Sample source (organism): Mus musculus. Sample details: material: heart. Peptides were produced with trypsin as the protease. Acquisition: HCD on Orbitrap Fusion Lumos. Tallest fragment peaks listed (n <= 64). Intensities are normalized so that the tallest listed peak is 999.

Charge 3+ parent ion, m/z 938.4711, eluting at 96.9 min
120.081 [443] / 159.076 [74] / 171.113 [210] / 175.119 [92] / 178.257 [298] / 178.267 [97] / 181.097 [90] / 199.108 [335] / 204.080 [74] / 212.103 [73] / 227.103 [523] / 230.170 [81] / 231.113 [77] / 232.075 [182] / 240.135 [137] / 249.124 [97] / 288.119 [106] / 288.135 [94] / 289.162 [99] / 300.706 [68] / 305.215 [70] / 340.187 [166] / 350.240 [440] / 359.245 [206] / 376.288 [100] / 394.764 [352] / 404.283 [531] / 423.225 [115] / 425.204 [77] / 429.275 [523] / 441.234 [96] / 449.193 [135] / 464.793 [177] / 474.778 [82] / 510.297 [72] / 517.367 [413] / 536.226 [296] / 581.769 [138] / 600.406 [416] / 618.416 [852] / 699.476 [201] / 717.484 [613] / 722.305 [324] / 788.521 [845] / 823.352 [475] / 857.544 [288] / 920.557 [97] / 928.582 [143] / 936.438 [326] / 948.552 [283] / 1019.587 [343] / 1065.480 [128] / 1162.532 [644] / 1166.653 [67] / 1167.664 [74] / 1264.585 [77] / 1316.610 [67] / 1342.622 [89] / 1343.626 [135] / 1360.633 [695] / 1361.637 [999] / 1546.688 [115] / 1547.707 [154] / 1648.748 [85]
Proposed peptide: [TMTpro]-VLTVAC[Carbamidomethyl]AFTGEPTPEITWSC[Carbamidomethyl]GGR
Certainty: firm, 99%
Modifications: a TMTpro tag on the N-terminus, carbamidomethylation on C6 and carbamidomethylation on C20 | Error: +2.3 ppm | Intensity explained: 78% | Source protein: Titin (Ttn, A2ASS6) | Protein positions: 35134-35156 | Species: Mus musculus
Peak identities: {"imm(F)": 120.081, "internal TG": 159.076, "internal VA": 171.113, "y_1": 175.119, "internal PT-H2O": 181.097, "internal PT": 199.108, "internal AC[Carbamidomethyl]-CO": 204.080, "internal EP": 227.103, "internal FT-H2O": 231.113, "internal AC[Carbamidomethyl]": 232.075, "internal FT": 249.124, "internal TGE": 288.119, "internal TW": 288.135, "y_3": 289.162, "intact tag": 305.215, "internal PEI": 340.187, "a_1": 376.288, "b_1": 404.283, "internal EPTP": 425.204, "internal TPEI": 441.234, "y_4": 449.193, "b_2": 517.367, "y_5": 536.226, "y_10++": 581.769, "b_3-H2O": 600.406, "b_3": 618.416, "b_4-H2O": 699.476, "b_4": 717.484, "y_6": 722.305, "b_5": 788.521, "y_7": 823.352, "a_6": 920.557, "y_8": 936.438, "b_6": 948.552, "b_7": 1019.587, "y_9": 1065.480, "y_10": 1162.532, "b_8": 1166.653, "b_8 13C": 1167.664, "y_12-H2O": 1342.622, "y_12-H2O 13C": 1343.626, "y_12": 1360.633, "y_12 13C": 1361.637, "y_14": 1546.688}